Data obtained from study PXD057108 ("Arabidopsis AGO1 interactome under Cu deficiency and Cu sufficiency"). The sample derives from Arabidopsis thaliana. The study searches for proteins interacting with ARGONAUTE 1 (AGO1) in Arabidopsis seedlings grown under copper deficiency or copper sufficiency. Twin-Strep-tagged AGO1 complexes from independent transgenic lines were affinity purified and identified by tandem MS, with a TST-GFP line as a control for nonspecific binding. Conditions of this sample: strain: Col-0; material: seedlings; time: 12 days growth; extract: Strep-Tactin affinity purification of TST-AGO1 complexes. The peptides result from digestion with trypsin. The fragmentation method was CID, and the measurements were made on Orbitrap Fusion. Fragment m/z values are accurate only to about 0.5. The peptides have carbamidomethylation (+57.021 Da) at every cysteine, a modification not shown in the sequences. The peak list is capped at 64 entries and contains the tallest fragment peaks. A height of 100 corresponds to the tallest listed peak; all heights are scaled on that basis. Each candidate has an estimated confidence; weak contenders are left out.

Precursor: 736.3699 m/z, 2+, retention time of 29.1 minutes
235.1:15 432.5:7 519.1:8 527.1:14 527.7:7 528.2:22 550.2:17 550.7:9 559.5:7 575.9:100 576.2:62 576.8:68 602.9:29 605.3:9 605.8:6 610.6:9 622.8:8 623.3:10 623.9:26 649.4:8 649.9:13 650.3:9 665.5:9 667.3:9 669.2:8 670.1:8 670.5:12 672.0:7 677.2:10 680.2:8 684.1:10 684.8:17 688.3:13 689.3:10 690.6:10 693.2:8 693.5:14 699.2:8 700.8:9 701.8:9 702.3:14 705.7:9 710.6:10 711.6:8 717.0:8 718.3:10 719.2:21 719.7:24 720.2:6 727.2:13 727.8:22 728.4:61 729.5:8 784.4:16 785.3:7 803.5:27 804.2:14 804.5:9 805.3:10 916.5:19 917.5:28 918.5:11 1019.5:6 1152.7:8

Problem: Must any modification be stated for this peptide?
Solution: None.

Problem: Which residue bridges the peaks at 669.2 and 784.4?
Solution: A residue mass of 115.0, that of aspartate (D), matches the observed gap of 115.2.

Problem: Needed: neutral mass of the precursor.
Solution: Taking the proton mass 1.00728 off the m/z and then multiplying by 2 gives 1470.725 Da.

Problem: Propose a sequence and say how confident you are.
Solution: SSFPHIDEQQKR (99%)

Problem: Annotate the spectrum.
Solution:
  528.2 a_5+
  559.5 y_4+
  575.9 y_9++
  649.4 y_10++ or b_11++
  669.2 b_6+
  688.3 y_5+
  784.4 b_7+
  803.5 y_6+
  916.5 y_7+
  1152.7 b_10-NH3+

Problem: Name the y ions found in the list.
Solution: y4, y5, y6, y7 and y9.